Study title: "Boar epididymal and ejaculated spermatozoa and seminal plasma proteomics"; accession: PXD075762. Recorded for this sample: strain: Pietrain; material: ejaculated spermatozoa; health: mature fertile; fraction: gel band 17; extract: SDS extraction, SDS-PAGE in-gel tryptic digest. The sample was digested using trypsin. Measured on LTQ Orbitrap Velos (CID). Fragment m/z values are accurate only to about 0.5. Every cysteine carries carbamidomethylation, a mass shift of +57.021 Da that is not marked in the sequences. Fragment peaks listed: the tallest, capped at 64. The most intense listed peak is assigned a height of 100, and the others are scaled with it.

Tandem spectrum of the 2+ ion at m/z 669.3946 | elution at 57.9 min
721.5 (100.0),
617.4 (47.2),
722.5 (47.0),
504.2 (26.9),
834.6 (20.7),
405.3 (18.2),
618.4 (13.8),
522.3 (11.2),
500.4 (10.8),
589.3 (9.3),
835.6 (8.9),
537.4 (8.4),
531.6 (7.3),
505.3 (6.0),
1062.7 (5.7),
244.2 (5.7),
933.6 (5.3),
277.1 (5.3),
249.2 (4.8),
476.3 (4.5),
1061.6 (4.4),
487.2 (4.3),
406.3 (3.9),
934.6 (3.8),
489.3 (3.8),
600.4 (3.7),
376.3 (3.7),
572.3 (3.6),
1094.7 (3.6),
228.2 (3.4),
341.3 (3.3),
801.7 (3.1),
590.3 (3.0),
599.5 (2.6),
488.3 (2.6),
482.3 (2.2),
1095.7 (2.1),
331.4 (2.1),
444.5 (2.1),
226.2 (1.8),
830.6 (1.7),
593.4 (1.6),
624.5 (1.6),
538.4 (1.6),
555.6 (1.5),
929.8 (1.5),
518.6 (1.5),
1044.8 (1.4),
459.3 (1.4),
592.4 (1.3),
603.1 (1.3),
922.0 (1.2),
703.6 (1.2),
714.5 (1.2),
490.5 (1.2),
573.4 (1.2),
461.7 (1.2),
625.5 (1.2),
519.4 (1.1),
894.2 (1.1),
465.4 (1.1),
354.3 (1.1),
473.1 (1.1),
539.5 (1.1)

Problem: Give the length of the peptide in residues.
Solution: 12 residues long.

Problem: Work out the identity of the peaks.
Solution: 244.2: y2, 537.4: y5, 721.5: y7, 834.6: y8, 933.6: y9, 1061.6: y10, 277.1: b2, 405.3: b3, 504.2: b4, 617.4: b5, 714.5: b6, 1094.7: b10, 522.3: y10-H2O 2+, 487.2: b4-NH3, 599.5: b5-H2O, 600.4: b5-NH3, 249.2: a2, 476.3: a4, 589.3: a5, 406.3: b3 isotope, 505.3: b4 isotope, 538.4: y5 isotope, 618.4: b5 isotope, 722.5: y7 isotope, 835.6: y8 isotope, 934.6: y9 isotope, 1095.7: b10 isotope

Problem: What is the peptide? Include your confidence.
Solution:
#1 YIQVLPSPPVPK (confidence 99%)

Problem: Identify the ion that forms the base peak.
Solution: m/z 721.5 is labelled y7, which refers to the last 7 residues (PSPPVPK), charge 1+.

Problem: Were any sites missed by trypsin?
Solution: No, none.

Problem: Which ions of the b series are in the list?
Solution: b2, b3, b4, b5, b6 and b10.